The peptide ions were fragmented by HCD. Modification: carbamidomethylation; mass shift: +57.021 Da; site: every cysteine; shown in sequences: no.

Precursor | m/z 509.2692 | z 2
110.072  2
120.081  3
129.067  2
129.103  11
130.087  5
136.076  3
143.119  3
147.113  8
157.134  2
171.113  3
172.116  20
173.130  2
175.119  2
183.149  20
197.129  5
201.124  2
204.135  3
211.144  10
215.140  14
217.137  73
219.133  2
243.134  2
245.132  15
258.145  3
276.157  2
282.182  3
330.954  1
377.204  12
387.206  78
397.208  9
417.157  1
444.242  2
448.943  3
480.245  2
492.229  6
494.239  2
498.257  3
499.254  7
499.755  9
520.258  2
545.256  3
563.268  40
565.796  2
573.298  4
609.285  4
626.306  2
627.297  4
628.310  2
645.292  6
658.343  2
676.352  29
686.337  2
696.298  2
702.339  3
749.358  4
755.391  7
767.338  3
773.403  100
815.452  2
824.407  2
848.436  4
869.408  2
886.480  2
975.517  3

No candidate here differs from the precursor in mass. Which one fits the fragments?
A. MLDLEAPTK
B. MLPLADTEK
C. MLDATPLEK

The peptide is MLPLADTEK (B). For the b and y ions, the match counts are 5 for A, 9 for B and 6 for C.

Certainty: very high, 99%
Identified fragments: [(773.403, "y7"), (387.206, "y7^2+"), (217.137, "a2"), (563.268, "y5"), (676.352, "y6"), (183.149, "internal-LP-CO"), (245.132, "b2"), (377.204, "y3"), (129.103, "y1-H2O"), (211.144, "internal-LP"), (397.208, "internal-PLAD"), (147.113, "y1"), (755.391, "y7-H2O"), (492.229, "y4"), (130.087, "y1-NH3"), (627.297, "internal-PLADTE"), (282.182, "internal-PLA"), (498.257, "internal-PLADT"), (545.256, "y5-H2O"), (258.145, "y2-H2O"), (276.157, "y2"), (658.343, "y6-H2O")]